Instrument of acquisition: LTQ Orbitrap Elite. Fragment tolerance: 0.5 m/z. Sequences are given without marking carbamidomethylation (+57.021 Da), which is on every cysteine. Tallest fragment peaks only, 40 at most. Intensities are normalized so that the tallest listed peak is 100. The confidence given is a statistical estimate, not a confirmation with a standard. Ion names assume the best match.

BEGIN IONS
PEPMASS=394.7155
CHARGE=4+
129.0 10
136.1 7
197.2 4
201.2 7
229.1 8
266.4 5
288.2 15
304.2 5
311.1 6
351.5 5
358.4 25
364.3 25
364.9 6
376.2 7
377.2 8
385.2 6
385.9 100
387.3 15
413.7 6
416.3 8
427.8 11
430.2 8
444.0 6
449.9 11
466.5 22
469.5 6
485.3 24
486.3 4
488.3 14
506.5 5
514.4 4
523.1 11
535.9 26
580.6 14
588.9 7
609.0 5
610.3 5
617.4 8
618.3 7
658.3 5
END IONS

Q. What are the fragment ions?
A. [(288.2, "y2"), (506.5, "y4"), (617.4, "y10++"), (466.5, "y11+++"), (485.3, "b7++"), (535.9, "b8++"), (488.3, "y4-H2O"), (136.1, "Y immonium")]

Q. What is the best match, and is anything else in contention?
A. [+42.0106]-HYQQRTLTFALR - near certain